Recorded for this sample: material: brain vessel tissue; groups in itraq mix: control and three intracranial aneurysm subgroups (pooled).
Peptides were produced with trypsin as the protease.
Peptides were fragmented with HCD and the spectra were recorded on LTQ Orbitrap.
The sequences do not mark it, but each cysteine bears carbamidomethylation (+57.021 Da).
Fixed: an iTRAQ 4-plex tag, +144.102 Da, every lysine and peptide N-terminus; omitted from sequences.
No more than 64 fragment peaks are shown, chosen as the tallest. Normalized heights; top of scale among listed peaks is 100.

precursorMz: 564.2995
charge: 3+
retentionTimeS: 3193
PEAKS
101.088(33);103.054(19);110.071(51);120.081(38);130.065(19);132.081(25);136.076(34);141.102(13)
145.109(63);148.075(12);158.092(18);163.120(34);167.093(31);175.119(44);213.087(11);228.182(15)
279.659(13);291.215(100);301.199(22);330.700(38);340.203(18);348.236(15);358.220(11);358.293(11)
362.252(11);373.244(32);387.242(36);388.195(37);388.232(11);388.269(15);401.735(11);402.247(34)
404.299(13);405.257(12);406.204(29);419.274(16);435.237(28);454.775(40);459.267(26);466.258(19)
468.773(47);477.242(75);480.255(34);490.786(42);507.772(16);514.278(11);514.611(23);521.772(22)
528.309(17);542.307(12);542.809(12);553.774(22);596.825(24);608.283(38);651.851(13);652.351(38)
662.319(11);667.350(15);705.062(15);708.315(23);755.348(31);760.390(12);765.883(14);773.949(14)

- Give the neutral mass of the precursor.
  1689.877 Da; that is (m/z − 1.00728) times 3.

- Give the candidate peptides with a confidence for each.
  QDKIYFMAGSSR
Confidence: 99%

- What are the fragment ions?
  477.24 y5, 145.11 intact tag, 468.77 b5^2+, 175.12 y1, 120.08 immonium F, 330.70 b3^2+, 652.35 y10^2+, 608.28 y6, 388.20 b2, 387.24 b4^2+, 136.08 immonium Y, 755.35 y7, 406.20 y4, 435.24 y10^3+, 158.09 y1-NH3, 542.81 b6^2+ iso1, 542.31 b6^2+